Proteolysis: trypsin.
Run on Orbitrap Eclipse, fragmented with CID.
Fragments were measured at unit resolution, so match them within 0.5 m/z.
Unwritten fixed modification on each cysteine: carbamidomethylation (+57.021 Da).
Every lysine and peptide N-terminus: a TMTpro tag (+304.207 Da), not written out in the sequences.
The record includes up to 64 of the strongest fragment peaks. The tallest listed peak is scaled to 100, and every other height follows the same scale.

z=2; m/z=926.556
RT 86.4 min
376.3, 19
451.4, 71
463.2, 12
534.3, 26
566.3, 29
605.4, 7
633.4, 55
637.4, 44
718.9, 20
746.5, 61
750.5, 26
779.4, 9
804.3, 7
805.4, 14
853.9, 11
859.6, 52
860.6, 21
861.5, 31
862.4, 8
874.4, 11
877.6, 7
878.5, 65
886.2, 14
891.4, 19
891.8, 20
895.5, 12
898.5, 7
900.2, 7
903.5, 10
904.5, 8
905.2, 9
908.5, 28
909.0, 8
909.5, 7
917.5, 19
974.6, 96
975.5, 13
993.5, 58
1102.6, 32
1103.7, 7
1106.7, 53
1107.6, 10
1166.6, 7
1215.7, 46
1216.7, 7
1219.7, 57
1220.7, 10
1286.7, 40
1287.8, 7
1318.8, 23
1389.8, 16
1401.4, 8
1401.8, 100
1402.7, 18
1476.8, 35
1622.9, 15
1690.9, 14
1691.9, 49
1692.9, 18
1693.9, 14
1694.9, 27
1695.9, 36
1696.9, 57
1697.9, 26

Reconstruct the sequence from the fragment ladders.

Converting the precursor at m/z 926.556 (2+) to neutral mass gives 1851.097 Da.

The y ladder begins at 19.018 (water plus a proton) and is read from the C-terminus:
y1 451.4: +432.4 = K(+304.21)
y2 566.3: +114.9 = D
y3 637.4: +71.1 = A
y4 750.5: +113.1 = L/I
y5 878.5: +128.0 = Q
y6 993.5: +115.0 = D
y7 1106.7: +113.2 = L/I
y8 1219.7: +113.0 = L/I
y9 1318.8: +99.1 = V
y10 1389.8: +71.0 = A
y11 1476.8: +87.0 = S
Subtracting the last y ion from MH+: 375.3 = A with the terminal +304.21

b ions read from the N-terminal end; the starting point is a proton (1.007):
b1 376.3: +375.3 = A with the terminal +304.21
b2 463.2: +86.9 = S
b3 534.3: +71.1 = A
b4 633.4: +99.1 = V
b5 746.5: +113.1 = L/I
b6 859.6: +113.1 = L/I
b7 974.6: +115.0 = D
b8 1102.6: +128.0 = Q
b9 1215.7: +113.1 = L/I
b10 1286.7: +71.0 = A
b11 1401.8: +115.1 = D
The gap from the last b ion to the whole peptide (MH+, less water) is 432.3, which corresponds to K(+304.21)

It matches ASAVLLDQLADK, which is 1851.096 Da by calculation. The steps do not tell L from I, so the letters chosen there are not shown by the ladders.

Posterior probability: 99%
Annotated peaks: b1 376.3, y1 451.4, b2 463.2, b3 534.3, y2 566.3, a4 605.4, b4 633.4, y3 637.4, b5 746.5, y4 750.5, b6 859.6, b6 13C 860.6, y5-NH3 861.5, y5-NH3 13C 862.4, y5 878.5, precursor-H2O++ 917.5, b7 974.6, y6 993.5, b8 1102.6, b8 13C 1103.7, y7 1106.7, y7 13C 1107.6, b9 1215.7, b9 13C 1216.7, y8 1219.7, y8 13C 1220.7, b10 1286.7, b10 13C 1287.8, y9 1318.8, y10 1389.8, b11 1401.8, b11 13C 1402.7, y11 1476.8